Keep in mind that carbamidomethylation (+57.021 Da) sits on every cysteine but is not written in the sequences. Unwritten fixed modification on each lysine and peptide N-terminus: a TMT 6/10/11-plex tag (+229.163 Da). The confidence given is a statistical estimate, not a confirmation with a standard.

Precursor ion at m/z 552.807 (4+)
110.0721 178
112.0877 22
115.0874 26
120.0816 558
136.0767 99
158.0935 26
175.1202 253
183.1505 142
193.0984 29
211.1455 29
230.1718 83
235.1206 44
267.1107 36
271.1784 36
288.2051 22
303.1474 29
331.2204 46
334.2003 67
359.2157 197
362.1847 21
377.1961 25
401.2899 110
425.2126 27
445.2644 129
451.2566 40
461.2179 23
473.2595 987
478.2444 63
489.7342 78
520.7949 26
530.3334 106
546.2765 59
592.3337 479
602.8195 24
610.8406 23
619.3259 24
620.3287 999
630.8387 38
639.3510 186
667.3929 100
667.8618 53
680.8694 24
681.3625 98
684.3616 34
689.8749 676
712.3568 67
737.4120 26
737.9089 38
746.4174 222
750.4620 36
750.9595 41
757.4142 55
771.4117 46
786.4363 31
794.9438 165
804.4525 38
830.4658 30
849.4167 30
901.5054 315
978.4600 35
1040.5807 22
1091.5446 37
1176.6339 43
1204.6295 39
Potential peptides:
#1 ENFPITGYRPHHELIR: confident
PTMs: only the fixed ones | Bonds covered: 14 of 15 | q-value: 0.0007
Labelled peaks:
ion	m/z
imm(H)	110.07
imm(R-17)	112.09
imm(F)	120.08
imm(Y)	136.08
y1-17	158.09
y1	175.12
int(PI-28)	183.15
int(PI)	211.15
tag ion	230.17
int(PH)	235.12
int(HE)	267.11
y2-17	271.18
y2	288.21
a1	331.22
y5(2+)	334.20
b1	359.22
int(GYR)	377.20
y3	401.29
a2	445.26
y7(2+)	451.26
b2	473.26
int(TGYR)	478.24
y8-17(2+)	520.79
y4	530.33
a3	592.33
y9(2+)	610.84
b3	620.33
y10-17(2+)	630.84
y10(2+)	639.35
y5	667.39
y11-18(2+)	680.87
y11-17(2+)	681.36
y11(2+)	689.87
y12-18(2+)	737.41
y12-17(2+)	737.91
y12(2+)	746.42
b11(2+)	771.41
y6-18	786.44
y13(2+)	794.94
y6	804.45
b5	830.47
y7	901.51
y8-17	1040.58

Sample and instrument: Biological source: Desulfitobacterium hafniense DCB-2. Sample details: strain: DCB-2; material: cells; extract: OFF-Gel peptide fraction; fraction: 10. The protease here was trypsin. Acquisition: HCD on Orbitrap Fusion Lumos.